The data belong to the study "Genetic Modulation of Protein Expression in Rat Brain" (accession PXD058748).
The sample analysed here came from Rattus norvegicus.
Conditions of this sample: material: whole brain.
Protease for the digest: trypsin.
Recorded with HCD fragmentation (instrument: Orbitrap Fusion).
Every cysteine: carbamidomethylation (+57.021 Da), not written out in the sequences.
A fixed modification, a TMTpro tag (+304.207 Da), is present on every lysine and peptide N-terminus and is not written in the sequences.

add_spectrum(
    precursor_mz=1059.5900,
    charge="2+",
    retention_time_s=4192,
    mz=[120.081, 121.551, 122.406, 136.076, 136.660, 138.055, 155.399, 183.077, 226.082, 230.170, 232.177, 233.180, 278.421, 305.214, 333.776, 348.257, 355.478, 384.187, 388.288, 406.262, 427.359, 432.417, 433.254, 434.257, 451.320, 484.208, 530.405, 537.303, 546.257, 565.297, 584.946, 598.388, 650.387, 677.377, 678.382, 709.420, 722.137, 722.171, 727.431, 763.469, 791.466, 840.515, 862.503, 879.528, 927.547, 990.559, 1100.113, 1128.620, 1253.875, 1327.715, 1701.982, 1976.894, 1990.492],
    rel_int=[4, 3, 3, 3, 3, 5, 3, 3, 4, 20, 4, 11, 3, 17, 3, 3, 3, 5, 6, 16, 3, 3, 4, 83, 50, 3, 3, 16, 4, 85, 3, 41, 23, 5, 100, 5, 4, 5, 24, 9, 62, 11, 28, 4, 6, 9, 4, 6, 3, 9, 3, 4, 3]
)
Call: EMLIAQNSSLEFK (confident)
PTMs: only the fixed ones | Molecular formula: C82[13C]14H158N18[15N]4O28S | Calculated mass: 2117.1688 Da | Intensity explained: 81% | Cleavages seen: 11 of 12 | Order taken from the database: N7-S8
Peak assignments: Imm-F at 120.08 | whole tag at 305.21 | a1 at 406.26 | b1 at 434.26 | y1 at 451.32 | a2 at 537.30 | b2 at 565.30 | y2 at 598.39 | a3 at 650.39 | b3 at 678.38 | y3-H2O at 709.42 | y3 at 727.43 | a4 at 763.47 | b4 at 791.47 | y4 at 840.52 | b5 at 862.50 | y5 at 927.55 | b6 at 990.56 | y7 at 1128.62 | y9 at 1327.72